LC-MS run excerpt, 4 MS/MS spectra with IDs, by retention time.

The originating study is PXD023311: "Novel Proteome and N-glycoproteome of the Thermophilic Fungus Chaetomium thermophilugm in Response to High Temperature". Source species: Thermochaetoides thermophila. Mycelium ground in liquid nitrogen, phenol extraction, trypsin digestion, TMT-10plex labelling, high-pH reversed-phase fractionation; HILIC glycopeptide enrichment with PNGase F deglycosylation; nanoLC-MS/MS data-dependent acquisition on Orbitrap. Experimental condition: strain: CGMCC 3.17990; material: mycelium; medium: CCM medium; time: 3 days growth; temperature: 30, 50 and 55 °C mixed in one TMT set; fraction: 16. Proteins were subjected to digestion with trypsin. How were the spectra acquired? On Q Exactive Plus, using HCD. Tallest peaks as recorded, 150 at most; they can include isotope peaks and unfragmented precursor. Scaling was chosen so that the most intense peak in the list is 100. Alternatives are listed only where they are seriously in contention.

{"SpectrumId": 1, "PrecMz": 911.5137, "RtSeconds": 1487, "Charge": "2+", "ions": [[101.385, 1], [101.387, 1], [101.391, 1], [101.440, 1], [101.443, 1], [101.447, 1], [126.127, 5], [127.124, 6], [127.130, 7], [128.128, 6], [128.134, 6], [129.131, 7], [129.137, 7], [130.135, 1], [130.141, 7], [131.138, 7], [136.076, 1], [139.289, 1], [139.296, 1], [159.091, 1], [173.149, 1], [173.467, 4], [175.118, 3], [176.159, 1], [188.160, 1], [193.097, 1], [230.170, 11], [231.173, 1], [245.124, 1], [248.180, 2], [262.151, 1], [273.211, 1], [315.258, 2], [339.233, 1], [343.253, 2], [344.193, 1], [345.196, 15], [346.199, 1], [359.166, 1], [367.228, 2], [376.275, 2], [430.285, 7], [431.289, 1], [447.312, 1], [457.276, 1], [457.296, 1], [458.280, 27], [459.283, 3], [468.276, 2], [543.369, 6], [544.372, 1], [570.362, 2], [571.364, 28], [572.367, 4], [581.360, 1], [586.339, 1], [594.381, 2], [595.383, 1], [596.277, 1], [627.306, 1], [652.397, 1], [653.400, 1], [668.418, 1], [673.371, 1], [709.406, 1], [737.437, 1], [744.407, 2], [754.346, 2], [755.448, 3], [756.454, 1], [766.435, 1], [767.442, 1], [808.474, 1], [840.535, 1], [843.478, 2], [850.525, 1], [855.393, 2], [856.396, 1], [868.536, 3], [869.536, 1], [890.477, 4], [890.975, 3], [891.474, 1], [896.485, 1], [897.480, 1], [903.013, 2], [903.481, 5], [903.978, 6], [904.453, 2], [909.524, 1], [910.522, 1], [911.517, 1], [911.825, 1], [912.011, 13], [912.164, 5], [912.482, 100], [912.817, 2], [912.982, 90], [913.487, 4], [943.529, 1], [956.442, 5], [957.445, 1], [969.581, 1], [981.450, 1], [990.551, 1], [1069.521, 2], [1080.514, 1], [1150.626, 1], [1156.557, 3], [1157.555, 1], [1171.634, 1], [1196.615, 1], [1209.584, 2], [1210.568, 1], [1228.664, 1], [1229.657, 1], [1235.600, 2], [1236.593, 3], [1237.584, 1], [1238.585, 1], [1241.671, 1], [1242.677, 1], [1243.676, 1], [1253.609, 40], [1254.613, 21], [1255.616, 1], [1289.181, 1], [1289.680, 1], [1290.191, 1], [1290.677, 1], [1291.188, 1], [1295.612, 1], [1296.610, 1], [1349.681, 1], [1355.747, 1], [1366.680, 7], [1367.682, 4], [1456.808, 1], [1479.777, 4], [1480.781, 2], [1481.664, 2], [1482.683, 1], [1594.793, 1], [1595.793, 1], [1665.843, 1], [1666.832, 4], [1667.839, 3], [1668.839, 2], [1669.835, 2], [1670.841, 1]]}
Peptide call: [+229.1629]-HTIANFTVDFAK[+229.1629]
Estimated probability: 0.90
Formula: C79[13C]8H134N18[15N]2O22
Stretches of unproven order: none
Fragment assignments:
  126.13 tag reporter
  127.12 tag reporter
  127.13 tag reporter
  128.13 tag reporter
  128.13 tag reporter
  129.13 tag reporter
  129.14 tag reporter
  130.14 tag reporter
  130.14 tag reporter
  131.14 tag reporter
  230.17 tag ion
  231.17 tag ion isotope
  339.23 a1
  367.23 b1
  376.28 y1
  430.29 y2-17
  431.29 y2-17 isotope
  447.31 y2
  468.28 b2
  581.36 b3
  594.38 y3
  595.38 y3 isotope
  652.40 b4
  709.41 y4
  766.44 b5
  767.44 b5 isotope
  808.47 y5
  896.49 b6-17
  909.52 y6
  910.52 y6 isotope
  911.52 p^2+
  1241.67 y9
  1242.68 y9 isotope
  1243.68 y9 2nd isotope

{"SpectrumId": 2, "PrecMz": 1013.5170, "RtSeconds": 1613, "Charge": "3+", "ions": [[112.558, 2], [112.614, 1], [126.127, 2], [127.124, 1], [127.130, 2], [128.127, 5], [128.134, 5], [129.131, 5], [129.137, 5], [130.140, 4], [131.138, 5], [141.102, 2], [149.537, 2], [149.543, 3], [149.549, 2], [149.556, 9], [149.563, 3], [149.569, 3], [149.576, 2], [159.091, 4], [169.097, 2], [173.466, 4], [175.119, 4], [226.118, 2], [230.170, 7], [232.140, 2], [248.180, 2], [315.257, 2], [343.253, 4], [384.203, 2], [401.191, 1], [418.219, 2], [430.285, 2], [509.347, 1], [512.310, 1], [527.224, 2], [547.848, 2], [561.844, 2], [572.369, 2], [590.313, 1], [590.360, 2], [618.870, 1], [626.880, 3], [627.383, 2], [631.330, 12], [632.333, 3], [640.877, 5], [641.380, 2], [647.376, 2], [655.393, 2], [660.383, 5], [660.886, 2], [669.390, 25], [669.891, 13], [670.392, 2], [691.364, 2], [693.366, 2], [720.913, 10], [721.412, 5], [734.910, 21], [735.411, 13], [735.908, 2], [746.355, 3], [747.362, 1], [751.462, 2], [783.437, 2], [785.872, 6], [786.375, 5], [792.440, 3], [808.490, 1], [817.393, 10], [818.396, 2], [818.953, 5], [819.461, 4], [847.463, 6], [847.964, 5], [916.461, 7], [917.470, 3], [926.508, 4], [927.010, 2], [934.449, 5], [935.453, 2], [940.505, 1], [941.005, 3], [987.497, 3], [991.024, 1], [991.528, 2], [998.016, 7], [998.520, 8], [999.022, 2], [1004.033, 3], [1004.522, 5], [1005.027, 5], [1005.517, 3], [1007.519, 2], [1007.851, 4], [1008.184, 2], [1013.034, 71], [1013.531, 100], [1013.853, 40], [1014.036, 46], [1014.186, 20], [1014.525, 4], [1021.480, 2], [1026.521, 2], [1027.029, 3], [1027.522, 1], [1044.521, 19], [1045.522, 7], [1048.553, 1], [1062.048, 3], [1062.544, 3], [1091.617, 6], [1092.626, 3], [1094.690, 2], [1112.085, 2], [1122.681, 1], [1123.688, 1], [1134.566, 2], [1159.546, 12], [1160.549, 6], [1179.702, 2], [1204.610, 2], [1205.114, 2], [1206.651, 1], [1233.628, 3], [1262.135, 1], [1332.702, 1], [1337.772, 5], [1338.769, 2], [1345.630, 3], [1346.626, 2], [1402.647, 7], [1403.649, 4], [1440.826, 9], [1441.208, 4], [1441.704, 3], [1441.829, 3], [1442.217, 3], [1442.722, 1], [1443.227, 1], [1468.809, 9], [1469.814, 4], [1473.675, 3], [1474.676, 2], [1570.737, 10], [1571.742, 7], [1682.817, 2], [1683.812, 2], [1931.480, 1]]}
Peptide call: [+229.1629]-SVRPVGPTVGTGMPAGWDGAVADNVWGR
Estimated probability: 0.99
Formula: C131[13C]4H209N38[15N]O39S
Stretches of unproven order: S1-R3, P4-T8, N24-V25
Fragment assignments:
  126.13 tag reporter
  127.12 tag reporter
  127.13 tag reporter
  128.13 tag reporter
  128.13 tag reporter
  129.13 tag reporter
  129.14 tag reporter
  130.14 tag reporter
  131.14 tag reporter
  141.10 int PA-28
  159.09 immonium W
  169.10 int PA
  175.12 y1
  226.12 int PAG
  230.17 tag ion
  232.14 y2
  401.19 y3-17
  418.22 y3
  512.31 b8^2+
  527.22 int PAGWD
  561.84 b9^2+
  572.37 b3
  590.36 b10^2+
  631.33 y5
  632.33 y5 isotope
  640.88 b11^2+
  641.38 b11^2+ isotope
  660.38 b12-18^2+
  660.89 b12-18^2+ isotope
  669.39 b12^2+
  669.89 b12^2+ isotope
  670.39 b12^2+ 2nd isotope
  734.91 b13^2+
  735.41 b13^2+ isotope
  735.91 b13^2+ 2nd isotope
  746.36 y6
  747.36 y6 isotope
  751.46 b5-17
  783.44 b14^2+
  785.87 y15^2+
  786.38 y15^2+ isotope
  808.49 b6-17
  817.39 y7
  818.40 y7 isotope
  818.95 b15^2+
  819.46 b15^2+ isotope
  847.46 b16^2+
  847.96 b16^2+ isotope
  916.46 y8
  917.47 y8 isotope
  940.51 b17^2+
  941.01 b17^2+ isotope
  987.50 y9
  998.02 b18^2+
  998.52 b18^2+ isotope
  999.02 b18^2+ 2nd isotope
  1007.52 p-18^3+
  1007.85 p-17^3+
  1008.18 p-17^3+ isotope
  1026.52 b19^2+
  1027.03 b19^2+ isotope
  1044.52 y10
  1045.52 y10 isotope
  1062.05 b20^2+
  1062.54 b20^2+ isotope
  1094.69 a9
  1122.68 b9
  1123.69 b9 isotope
  1159.55 y11
  1160.55 y11 isotope
  1179.70 b10
  1204.61 b23^2+
  1205.11 b23^2+ isotope
  1337.77 b12
  1338.77 b12 isotope
  1345.63 y12
  1346.63 y12 isotope
  1402.65 y13
  1403.65 y13 isotope
  1468.81 b13
  1469.81 b13 isotope
  1473.68 y14
  1474.68 y14 isotope
  1570.74 y15
  1571.74 y15 isotope

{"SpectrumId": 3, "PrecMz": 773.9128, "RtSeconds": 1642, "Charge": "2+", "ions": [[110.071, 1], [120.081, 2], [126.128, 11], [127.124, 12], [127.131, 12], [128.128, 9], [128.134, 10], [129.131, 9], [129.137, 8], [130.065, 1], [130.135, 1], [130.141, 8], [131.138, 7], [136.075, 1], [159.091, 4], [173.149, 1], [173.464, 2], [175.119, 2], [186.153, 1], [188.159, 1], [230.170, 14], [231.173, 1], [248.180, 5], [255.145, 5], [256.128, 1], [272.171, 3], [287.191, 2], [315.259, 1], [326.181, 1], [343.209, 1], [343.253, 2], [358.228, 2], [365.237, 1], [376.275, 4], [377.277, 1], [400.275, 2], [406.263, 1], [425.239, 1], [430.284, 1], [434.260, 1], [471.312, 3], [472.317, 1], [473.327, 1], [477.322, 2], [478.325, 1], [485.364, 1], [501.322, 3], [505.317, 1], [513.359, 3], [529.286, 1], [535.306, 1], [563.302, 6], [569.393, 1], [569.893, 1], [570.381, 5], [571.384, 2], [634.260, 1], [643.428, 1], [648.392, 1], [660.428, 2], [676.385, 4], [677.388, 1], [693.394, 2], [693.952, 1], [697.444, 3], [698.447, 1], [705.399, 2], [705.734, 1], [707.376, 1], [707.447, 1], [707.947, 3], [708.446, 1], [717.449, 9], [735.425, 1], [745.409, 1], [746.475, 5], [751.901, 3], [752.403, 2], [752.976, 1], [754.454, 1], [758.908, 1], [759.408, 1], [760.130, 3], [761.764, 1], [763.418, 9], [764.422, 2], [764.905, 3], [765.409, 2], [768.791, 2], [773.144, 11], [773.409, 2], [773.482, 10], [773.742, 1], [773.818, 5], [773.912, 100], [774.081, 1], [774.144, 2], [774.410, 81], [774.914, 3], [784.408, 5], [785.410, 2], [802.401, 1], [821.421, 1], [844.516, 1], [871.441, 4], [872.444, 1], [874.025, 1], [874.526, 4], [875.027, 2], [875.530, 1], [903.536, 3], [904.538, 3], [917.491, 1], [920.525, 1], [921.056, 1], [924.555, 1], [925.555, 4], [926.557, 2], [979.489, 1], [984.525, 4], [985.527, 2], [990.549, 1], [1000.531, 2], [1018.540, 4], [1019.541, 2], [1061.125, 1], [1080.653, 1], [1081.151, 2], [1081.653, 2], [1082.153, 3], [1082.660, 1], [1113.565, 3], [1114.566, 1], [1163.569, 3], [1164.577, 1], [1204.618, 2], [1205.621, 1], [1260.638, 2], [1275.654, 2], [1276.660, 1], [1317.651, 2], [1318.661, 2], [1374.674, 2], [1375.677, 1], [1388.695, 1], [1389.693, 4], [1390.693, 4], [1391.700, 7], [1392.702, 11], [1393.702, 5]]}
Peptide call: [+229.1629]-GFELSPGTWAPR
Estimated probability: 0.99
Formula: C69[13C]4H108N17[15N]O19
Stretches of unproven order: P6-G7
Fragment assignments:
  120.08 immonium F
  126.13 tag reporter
  127.12 tag reporter
  127.13 tag reporter
  128.13 tag reporter
  128.13 tag reporter
  129.13 tag reporter
  129.14 tag reporter
  130.14 tag reporter
  130.14 tag reporter
  131.14 tag reporter
  159.09 immonium W
  175.12 y1
  230.17 tag ion
  231.17 tag ion isotope
  255.15 y2-17
  256.13 int PGT
  272.17 y2
  287.19 b1
  326.18 y3-17
  343.21 y3
  406.26 a2
  434.26 b2
  529.29 y4
  535.31 a3
  563.30 b3
  648.39 a4
  676.39 b4
  677.39 b4 isotope
  735.43 a5
  745.41 b5-18
  763.42 b5
  764.42 b5 isotope
  764.91 p-18^2+
  765.41 p-18^2+ isotope
  773.91 p^2+
  774.41 p^2+ isotope
  774.91 p^2+ 2nd isotope
  784.41 y7
  785.41 y7 isotope
  871.44 y8
  872.44 y8 isotope
  917.49 b7
  984.53 y9
  985.53 y9 isotope
  990.55 a8
  1000.53 b8-18
  1018.54 b8
  1019.54 b8 isotope
  1113.57 y10
  1114.57 y10 isotope
  1204.62 b9
  1205.62 b9 isotope
  1260.64 y11
  1275.65 b10
  1276.66 b10 isotope

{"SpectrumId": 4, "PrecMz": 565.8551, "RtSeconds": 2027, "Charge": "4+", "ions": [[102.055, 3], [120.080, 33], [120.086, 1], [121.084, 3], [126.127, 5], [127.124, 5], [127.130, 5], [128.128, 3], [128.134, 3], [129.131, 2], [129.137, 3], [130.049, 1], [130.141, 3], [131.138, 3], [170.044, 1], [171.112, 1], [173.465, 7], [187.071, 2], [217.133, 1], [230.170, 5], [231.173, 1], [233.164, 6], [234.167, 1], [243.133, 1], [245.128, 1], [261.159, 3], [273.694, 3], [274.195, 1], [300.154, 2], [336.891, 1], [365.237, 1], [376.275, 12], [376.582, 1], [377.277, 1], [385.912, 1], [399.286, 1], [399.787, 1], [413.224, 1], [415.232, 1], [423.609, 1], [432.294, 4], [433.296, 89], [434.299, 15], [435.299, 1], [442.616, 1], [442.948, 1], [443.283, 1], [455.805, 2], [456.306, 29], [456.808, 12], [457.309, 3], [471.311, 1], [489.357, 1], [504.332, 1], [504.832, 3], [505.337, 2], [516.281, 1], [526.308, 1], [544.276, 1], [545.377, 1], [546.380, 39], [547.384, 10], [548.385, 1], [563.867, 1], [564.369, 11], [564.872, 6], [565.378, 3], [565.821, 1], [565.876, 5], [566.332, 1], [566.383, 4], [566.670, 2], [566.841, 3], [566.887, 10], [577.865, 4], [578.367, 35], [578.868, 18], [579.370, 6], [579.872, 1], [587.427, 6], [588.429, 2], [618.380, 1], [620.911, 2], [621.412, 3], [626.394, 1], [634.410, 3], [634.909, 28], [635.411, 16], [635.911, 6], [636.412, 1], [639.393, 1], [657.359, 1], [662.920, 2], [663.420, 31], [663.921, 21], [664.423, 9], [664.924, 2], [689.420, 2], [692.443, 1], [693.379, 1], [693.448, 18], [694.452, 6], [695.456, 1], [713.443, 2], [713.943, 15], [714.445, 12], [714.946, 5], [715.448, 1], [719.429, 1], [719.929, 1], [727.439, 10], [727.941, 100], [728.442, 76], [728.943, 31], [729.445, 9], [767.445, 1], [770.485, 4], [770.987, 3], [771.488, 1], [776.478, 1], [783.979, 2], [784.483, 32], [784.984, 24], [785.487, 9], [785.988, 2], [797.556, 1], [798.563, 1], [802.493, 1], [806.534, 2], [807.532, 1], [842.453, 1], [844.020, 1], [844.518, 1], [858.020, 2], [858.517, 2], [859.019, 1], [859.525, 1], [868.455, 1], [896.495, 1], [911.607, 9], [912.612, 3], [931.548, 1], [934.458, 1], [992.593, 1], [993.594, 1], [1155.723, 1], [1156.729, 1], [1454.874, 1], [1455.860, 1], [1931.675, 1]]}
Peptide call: [+229.1629]-K[+229.1629]PLNPFLGELFLGK[+229.1629]
Estimated probability: 0.99
Formula: C101[13C]12H181N20[15N]3O24
Stretches of unproven order: P2-L3
Fragment assignments:
  102.06 immonium E
  120.08 immonium F
  121.08 immonium F isotope
  126.13 tag reporter
  127.12 tag reporter
  127.13 tag reporter
  128.13 tag reporter
  128.13 tag reporter
  129.13 tag reporter
  129.14 tag reporter
  130.14 tag reporter
  131.14 tag reporter
  171.11 int LG
  187.07 int GE
  217.13 int PF-28
  230.17 tag ion
  231.17 tag ion isotope
  233.16 int FL-28
  234.17 int FL-28 isotope
  243.13 int EL
  245.13 int PF
  261.16 int FL
  273.69 y3^2+
  274.20 y3^2+ isotope
  300.15 int LGE
  376.28 y1
  377.28 y1 isotope
  399.29 b3^2+
  415.23 int PFLG
  433.30 y2
  434.30 y2 isotope
  435.30 y2 2nd isotope
  456.31 b4^2+
  456.81 b4^2+ isotope
  457.31 b4^2+ 2nd isotope
  504.83 b5^2+
  505.34 b5^2+ isotope
  544.28 int PFLGE
  546.38 y3
  547.38 y3 isotope
  548.39 y3 2nd isotope
  578.37 b6^2+
  578.87 b6^2+ isotope
  579.37 b6^2+ 2nd isotope
  579.87 b6^2+ 3rd isotope
  587.43 b1
  588.43 b1 isotope
  626.39 b7-17^2+
  634.91 b7^2+
  635.41 b7^2+ isotope
  635.91 b7^2+ 2nd isotope
  636.41 b7^2+ 3rd isotope
  657.36 int PFLGEL
  663.42 b8^2+
  663.92 b8^2+ isotope
  664.42 b8^2+ 2nd isotope
  664.92 b8^2+ 3rd isotope
  693.45 y4
  694.45 y4 isotope
  695.46 y4 2nd isotope
  719.43 b9-17^2+
  719.93 b9-17^2+ isotope
  727.94 b9^2+
  728.44 b9^2+ isotope
  728.94 b9^2+ 2nd isotope
  729.45 b9^2+ 3rd isotope
  784.48 b10^2+
  784.98 b10^2+ isotope
  785.49 b10^2+ 2nd isotope
  785.99 b10^2+ 3rd isotope
  797.56 b3
  798.56 b3 isotope
  806.53 y5
  807.53 y5 isotope
  858.02 b11^2+
  858.52 b11^2+ isotope
  859.02 b11^2+ 2nd isotope
  859.53 b11^2+ 3rd isotope
  911.61 b4
  912.61 b4 isotope
  992.59 y7
  993.59 y7 isotope
  1155.72 b6
  1156.73 b6 isotope
  1454.87 b9